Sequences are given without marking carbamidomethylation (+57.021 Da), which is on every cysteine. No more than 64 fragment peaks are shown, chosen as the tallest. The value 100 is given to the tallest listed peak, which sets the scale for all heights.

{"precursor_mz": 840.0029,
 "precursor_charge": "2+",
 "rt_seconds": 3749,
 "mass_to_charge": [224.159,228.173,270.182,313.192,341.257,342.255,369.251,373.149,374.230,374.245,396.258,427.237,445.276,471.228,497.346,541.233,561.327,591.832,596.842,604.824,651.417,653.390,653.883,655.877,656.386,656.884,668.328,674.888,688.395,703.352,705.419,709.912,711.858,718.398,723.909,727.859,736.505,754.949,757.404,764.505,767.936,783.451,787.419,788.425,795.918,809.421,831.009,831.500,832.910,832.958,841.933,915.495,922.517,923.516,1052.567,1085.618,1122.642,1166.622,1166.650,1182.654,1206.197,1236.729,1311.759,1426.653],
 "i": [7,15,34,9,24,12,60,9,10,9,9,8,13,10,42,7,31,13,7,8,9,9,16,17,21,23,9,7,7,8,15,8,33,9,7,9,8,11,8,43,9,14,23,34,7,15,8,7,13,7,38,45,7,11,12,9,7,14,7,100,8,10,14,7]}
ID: IGVVKPGIPMEIALNK, high, 99%
Molecular formula: C77H135N19O20S
Error: +3.6 ppm
Explained intensity: 53%
Precursor neutral mass: 1677.991 Da
Peak annotations: 228.17 is internal-VK, 270.18 is b3, 341.26 is a4, 369.25 is b4, 374.25 is y3, 445.28 is y4, 471.23 is internal-IPME, 497.35 is b5, 561.33 is b11^2, 591.83 is y11^2, 651.42 is b7, 653.39 is b13^2, 655.88 is y12^2, 705.42 is y13^2, 709.91 is b14^2, 736.51 is a8, 754.95 is y14^2, 764.51 is b8, 783.45 is y15^2, 831.01 is precursor-H2O^2, 831.50 is precursor-NH3^2, 915.50 is y8, 1085.62 is y10, 1182.65 is y11

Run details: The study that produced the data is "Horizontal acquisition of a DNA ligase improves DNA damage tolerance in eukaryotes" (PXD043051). Source species: Adineta vaga. The sample: material: whole animal soluble protein extract. The digestion used trypsin. The data come from timsTOF Pro.